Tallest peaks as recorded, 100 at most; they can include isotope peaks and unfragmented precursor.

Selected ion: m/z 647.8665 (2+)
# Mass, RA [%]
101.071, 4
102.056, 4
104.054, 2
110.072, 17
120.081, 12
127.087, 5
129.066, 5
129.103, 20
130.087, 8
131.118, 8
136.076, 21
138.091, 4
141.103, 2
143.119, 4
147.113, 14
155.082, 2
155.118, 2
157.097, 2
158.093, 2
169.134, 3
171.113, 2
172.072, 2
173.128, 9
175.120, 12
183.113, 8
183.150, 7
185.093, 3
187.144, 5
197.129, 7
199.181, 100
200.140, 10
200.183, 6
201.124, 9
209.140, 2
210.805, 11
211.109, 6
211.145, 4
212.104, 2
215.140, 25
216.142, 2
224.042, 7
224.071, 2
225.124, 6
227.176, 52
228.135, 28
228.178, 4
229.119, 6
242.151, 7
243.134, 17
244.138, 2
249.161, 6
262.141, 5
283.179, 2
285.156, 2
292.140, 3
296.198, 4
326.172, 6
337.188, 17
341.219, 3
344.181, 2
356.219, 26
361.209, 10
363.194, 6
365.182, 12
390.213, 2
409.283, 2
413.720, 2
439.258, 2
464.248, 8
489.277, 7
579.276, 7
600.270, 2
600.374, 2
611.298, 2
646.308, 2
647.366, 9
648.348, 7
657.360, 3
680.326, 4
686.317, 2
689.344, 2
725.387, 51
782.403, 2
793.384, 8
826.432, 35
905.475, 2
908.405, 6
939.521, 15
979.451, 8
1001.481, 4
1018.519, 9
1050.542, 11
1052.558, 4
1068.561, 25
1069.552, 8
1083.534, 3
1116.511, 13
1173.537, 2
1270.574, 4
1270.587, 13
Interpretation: IIEITPN[-17.0265]GIVDK (medium)
Peak identities: 199.181 is a2 | 227.176 is b2 | 725.387 is y7 | 826.432 is y8 | 356.219 is b3 | 1068.561 is y10 | 215.140 is internal IT | 129.103 is y1-H2O | 243.134 is internal IE | 939.521 is y9 | 147.113 is y1 | 365.182 is internal PN[-17.0265]GI | 1050.542 is y10-H2O | 361.209 is y3 | 130.087 is y1-NH3 | 464.248 is internal PN[-17.0265]GIV | 579.276 is internal PN[-17.0265]GIVD | 197.129 is internal IT-H2O | 200.183 is a2 M+1 | 225.124 is internal IE-H2O | 363.194 is y7²⁺ | 262.141 is y2 | 187.144 is internal IT-CO | 228.178 is b2 M+1 | 102.056 is E immonium | 143.119 is internal GI-CO | 413.720 is y8²⁺ | 244.138 is internal IE M+1 | 171.113 is internal GI | 216.142 is internal IT M+1 | 344.181 is y3-NH3

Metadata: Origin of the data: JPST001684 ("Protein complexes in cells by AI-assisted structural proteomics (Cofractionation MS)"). The specimen is from Bacillus subtilis subsp. subtilis str. 168. Sample conditions: strain: 168. The protein sample was treated with trypsin for digestion. Acquisition instrument: Q Exactive.